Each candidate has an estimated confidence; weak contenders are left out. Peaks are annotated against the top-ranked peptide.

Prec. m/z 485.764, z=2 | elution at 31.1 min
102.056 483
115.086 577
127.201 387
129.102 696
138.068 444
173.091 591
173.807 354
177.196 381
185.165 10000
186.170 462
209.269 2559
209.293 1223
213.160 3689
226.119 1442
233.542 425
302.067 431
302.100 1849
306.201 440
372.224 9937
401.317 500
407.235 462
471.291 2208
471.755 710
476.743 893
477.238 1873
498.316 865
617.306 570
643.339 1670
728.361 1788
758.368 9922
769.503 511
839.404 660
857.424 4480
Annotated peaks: 372.224 -> y3 +PQK, 471.291 -> y4 +V, 643.339 -> y6 +GD, 758.368 -> y7 +D, 213.160 -> b2 +IV, 129.102 -> y1-H2O, 185.165 -> a2, 226.119 -> internal-PQ, 186.170 -> a2 isotope
Assignment: IVDGDVPQK
Posterior probability: 0.99
Molecular formula: C42H71N11O15; Calculated mass: 969.5131 Da; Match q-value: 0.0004; Residues the ladder does not order: I1-V2, G4-D5, P7-K9

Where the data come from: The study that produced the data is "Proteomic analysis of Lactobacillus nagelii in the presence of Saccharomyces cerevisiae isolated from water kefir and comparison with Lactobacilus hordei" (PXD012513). Sample details: organism: Liquorilactobacillus hordei; strain: TMW 1.1822; material: whole culture cells; treatment: none (single culture); time: 10 hour; medium: water kefir medium. For digestion, trypsin was used. Data were collected with HCD fragmentation on Q Exactive HF.